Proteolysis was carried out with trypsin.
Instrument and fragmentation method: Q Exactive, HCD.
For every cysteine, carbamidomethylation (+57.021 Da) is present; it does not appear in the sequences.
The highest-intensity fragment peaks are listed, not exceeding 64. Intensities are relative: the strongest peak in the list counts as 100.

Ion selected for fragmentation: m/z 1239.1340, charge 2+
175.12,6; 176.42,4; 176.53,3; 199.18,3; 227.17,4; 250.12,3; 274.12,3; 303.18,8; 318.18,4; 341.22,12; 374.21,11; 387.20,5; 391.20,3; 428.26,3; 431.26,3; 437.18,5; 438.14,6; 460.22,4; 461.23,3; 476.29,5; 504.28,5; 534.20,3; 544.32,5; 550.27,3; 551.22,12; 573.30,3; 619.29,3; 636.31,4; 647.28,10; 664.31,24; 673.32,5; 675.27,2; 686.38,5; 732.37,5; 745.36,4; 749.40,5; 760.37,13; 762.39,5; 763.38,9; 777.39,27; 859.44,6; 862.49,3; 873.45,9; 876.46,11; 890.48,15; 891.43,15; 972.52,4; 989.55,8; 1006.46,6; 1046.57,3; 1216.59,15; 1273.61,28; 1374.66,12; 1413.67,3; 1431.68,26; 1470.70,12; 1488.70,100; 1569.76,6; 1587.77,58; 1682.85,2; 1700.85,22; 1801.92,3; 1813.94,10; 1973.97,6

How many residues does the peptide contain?
It contains 23 residues.

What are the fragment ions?
175.12 y1 +R, 303.18 y3 +GA, 374.21 y4 +A, 544.32 y6 +GI, 762.39 y7 +W(diox), 891.43 y8 +E, 1006.46 y9 +D, 1216.59 y11 +PL, 1273.61 y12 +G, 1374.66 y13 +T, 1431.68 y14 +G, 1488.70 y15 +G, 1587.77 y16 +V, 1700.85 y17 +I, 1813.94 y18 +L, 1973.97 y19 +C, 227.17 b2 +LI, 341.22 b3 +N, 504.28 b4 +Y, 664.31 b5 +C, 777.39 b6 +L, 890.48 b7 +I, 989.55 b8 +V, 1046.57 b9 +G, 745.36 y7-NH3, 1413.67 y14-H2O, 1470.70 y15-H2O, 1569.76 y16-H2O, 1682.85 y17-H2O, 647.28 b5-NH3, 760.37 b6-NH3, 873.45 b7-NH3, 972.52 b8-NH3, 199.18 a2, 476.29 a4, 636.31 a5, 749.40 a6, 274.12 CL internal, 387.20 CLI internal, 391.20 INY internal, 437.18 YCL internal, 438.14 NYC internal, 460.22 W(diox)GIA internal, 550.27 YCLI internal, 551.22 INYC internal

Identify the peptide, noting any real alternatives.
LINYCLIVGGTGPLDEW(diox)GIAGAR
Probability correct: 90%
Also possible: n/a

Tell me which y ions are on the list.
y1, y3, y4, y6, y7, y8, y9, y11, y12, y13, y14, y15, y16, y17, y18 and y19.